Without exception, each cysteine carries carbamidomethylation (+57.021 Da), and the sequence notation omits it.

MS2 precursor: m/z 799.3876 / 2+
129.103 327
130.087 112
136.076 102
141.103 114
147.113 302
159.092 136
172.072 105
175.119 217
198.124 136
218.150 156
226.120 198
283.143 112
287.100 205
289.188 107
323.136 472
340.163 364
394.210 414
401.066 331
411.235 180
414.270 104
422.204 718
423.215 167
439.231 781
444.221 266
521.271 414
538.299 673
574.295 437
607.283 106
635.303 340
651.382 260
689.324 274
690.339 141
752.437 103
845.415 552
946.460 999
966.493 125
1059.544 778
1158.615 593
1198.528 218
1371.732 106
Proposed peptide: M[Oxidation]QNELMTATNSLTK (prob. 0.45); or MQNELM[Oxidation]TATNSLTK (prob. 0.10)
Too few site-determining ions to place the modification firmly.
Neutral mass: 1596.761 Da
Fragment ions for the first candidate: 129.103 -> y1-H2O; 130.087 -> y1-NH3; 147.113 -> y1; 966.493 -> y9

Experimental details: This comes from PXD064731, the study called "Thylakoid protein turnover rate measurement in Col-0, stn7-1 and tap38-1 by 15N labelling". Biological source: Arabidopsis thaliana. The study asks how state transitions affect thylakoid protein turnover in Arabidopsis. In vivo 15N labelling was used to measure turnover rates in wild type Col-0 and in stn7-1 and tap38-1 knockout mutants, which are locked in State I and State II respectively. Only two wild-type runs, at labelling time points T0 and T1, are present here. Experimental condition: strain: Col-0; genotype: wild type; treatment: 15N metabolic labelling. The protease here was trypsin. Recorded with HCD fragmentation (instrument: Orbitrap Exploris 240).